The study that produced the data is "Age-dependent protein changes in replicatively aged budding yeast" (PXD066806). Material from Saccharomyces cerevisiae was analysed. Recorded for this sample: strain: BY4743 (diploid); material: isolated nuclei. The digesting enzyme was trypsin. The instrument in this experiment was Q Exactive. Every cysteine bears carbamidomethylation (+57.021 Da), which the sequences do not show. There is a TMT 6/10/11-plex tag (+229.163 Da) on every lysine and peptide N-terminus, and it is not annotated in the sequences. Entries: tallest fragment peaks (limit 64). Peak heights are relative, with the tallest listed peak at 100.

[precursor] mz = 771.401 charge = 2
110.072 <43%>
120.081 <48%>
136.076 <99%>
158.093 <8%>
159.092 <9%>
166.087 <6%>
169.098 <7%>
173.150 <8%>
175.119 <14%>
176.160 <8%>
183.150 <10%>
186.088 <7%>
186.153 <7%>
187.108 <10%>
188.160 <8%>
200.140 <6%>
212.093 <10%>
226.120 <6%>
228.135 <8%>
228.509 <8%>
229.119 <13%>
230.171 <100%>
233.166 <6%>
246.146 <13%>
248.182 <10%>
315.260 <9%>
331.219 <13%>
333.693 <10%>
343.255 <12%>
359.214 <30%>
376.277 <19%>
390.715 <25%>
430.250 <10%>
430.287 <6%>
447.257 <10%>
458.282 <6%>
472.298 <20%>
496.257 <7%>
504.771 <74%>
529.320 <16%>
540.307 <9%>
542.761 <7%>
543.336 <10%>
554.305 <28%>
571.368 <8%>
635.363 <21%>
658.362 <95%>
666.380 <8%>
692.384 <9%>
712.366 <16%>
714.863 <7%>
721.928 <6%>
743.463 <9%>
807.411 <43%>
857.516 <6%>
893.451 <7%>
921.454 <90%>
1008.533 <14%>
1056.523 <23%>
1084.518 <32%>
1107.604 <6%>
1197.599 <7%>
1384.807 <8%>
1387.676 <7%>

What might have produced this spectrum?
ELYGDNYLVNL (firm)

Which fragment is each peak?
immonium Y (136.076); y2-H2O (228.135); y2-NH3 (229.119); intact tag (230.171); y2 (246.146); a1 (331.219); b1 (359.214); b2 (472.298); b3 (635.363); b4 (692.384); b5 (807.411); b6 (921.454); a7 (1056.523); b7 (1084.518); b8 (1197.599)